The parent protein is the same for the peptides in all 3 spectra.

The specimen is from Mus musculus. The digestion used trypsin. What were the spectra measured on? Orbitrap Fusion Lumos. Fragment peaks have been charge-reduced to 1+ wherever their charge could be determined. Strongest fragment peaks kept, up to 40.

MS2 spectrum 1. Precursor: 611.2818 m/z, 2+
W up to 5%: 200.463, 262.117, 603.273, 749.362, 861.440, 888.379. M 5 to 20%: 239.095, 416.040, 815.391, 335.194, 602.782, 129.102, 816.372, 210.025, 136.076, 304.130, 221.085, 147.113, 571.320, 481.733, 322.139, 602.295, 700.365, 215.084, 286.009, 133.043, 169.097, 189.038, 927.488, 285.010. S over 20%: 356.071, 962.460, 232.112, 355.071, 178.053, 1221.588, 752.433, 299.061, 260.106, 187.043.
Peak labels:
129.102 y1-18
133.043 a1
147.113 y1
232.112 a2
260.106 b2
335.194 y3
481.733 y8^2
571.320 y5
700.365 y6
815.391 y7
962.460 y8
Sequence: C(+57.02)VFDEHVSTK
Estimated probability: 99%

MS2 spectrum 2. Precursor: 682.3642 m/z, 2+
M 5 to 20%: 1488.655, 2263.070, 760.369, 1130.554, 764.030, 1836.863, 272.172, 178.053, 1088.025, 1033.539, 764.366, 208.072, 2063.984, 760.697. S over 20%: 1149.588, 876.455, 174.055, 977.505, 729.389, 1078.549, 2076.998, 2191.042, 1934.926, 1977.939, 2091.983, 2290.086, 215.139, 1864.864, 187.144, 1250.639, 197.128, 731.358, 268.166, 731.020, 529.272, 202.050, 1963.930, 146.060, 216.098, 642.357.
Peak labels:
187.144 a2
197.128 b2-18
215.139 b2
268.166 b3-18
272.172 y2
529.272 y4
642.357 y5
729.389 y6
876.455 y7
977.505 y8
1078.549 y9
1149.588 y10
1250.639 y11
Sequence: ITATTFSLEQPR
Estimated probability: 99%

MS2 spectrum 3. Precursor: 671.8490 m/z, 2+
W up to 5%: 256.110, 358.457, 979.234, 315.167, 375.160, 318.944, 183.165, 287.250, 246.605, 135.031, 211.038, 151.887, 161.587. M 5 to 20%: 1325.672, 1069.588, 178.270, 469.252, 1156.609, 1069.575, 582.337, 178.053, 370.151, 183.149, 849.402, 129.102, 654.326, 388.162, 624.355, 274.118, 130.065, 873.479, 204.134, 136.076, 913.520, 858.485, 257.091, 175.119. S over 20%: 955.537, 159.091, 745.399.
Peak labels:
129.102 y1-18
136.076 Imm-Y
159.091 Imm-W
204.134 y2
256.110 b2-18
274.118 b2
315.167 y3-17
370.151 b3-18
388.162 b3
469.252 y4
582.337 y5
745.399 y6
858.485 y7
955.537 y8
1069.575 y9
1156.609 y10
Sequence: WSNPIYLHQGK
Estimated probability: 99%

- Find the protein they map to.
  Uroplakin-3b (Upk3b, Q80YF6).

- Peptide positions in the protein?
  ITATTFSLEQPR (45-56), CVFDEHVSTK (57-66), WSNPIYLHQGK (171-181).

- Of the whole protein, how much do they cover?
  They cover 12% of the protein, 33 of its 275 residues.